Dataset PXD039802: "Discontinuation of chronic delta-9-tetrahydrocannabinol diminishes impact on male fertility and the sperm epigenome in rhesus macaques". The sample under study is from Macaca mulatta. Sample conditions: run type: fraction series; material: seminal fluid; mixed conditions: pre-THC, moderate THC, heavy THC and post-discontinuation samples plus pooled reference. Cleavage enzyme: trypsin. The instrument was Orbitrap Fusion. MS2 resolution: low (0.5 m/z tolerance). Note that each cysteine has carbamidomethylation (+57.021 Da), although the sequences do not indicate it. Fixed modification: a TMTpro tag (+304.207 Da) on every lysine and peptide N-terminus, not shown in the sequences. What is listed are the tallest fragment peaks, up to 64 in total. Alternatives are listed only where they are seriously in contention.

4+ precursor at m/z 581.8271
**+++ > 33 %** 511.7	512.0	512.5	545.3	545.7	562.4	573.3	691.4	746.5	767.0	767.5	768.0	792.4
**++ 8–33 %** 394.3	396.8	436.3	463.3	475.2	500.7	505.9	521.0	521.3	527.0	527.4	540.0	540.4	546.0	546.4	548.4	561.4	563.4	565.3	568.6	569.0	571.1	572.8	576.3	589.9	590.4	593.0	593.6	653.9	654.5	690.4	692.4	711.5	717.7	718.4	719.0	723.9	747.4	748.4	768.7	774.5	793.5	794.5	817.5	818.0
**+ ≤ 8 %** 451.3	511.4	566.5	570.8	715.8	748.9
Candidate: ASVETPEQKGLTYHR [99%]
Molecular formula: C90[13C]14H168N24[15N]4O31
Calculated monoisotopic mass: 2323.2781 Da
Matched intensity: 47%
Bond coverage: 10 of 14
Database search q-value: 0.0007
Precursor neutral mass: 2323.279 Da
Fragment annotation: 792.4 (b5) | 511.7 (y10+++) | 767.0 (y10++) | 691.4 (b4) | 746.5 (y6) | 545.7 (y11+++) | 562.4 (b3) | 576.3 (y4) | 793.5 (b5 isotope) | 692.4 (b4 isotope) | 653.9 (y8++) | 589.9 (y7++) | 718.4 (y9++) | 817.5 (y11++) | 747.4 (y6 isotope) | 563.4 (b3 isotope) | 475.2 (y3) | 774.5 (b5-H2O) | 463.3 (b2)